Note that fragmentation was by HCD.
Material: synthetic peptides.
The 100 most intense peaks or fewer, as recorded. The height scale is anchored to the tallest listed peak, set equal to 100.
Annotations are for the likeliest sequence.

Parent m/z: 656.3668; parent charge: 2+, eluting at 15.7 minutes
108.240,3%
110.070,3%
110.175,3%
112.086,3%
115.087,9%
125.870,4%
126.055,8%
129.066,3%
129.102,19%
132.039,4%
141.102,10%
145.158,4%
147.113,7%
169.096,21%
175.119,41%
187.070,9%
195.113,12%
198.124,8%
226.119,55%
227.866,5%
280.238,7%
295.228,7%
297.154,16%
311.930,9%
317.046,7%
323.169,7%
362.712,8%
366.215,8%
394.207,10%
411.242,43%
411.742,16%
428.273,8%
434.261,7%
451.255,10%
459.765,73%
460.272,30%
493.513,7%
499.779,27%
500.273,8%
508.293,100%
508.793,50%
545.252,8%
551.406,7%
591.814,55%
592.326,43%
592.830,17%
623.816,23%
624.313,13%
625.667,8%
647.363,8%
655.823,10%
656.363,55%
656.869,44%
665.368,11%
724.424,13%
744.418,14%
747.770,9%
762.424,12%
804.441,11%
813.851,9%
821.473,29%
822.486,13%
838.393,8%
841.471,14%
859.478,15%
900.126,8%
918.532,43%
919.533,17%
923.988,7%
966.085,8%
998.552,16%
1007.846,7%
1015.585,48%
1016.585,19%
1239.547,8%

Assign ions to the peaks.
112.086 -> immonium R-NH3 | 129.066 -> b2 | 141.102 -> internal AP-CO | 169.096 -> internal AP | 175.119 -> y1 | 195.113 -> internal PP | 198.124 -> a3 | 226.119 -> b3 | 297.154 -> b4 | 362.712 -> y6++ | 366.215 -> a5 | 394.207 -> b5 | 411.242 -> y7++ | 411.742 -> y7++ M+1 | 428.273 -> y3 | 451.255 -> y8-NH3++ | 459.765 -> y8++ | 460.272 -> y8++ M+1 | 499.779 -> y9-NH3++ | 508.293 -> y9++ | 508.793 -> y9++ M+1 | 647.363 -> precursor-H2O++ | 724.424 -> y6 | 804.441 -> y7-NH3 | 821.473 -> y7 | 918.532 -> y8 | 919.533 -> y8 M+1 | 998.552 -> y9-NH3 | 1015.585 -> y9 | 1016.585 -> y9 M+1

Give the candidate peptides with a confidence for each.
GAPAPPPPAQPRR
Confidence in the match: confident, 99%

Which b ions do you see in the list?
b2, b3, b4 and b5.

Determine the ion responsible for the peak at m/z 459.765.
The ion y8++ accounts for m/z 459.765: the last 8 residues (PPPAQPRR), charge 2+.

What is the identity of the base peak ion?
m/z 508.293 is assigned as y9++, that is, the last 9 residues (PPPPAQPRR), charge 2+.

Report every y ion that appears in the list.
y1, y3, y6, y7, y8 and y9.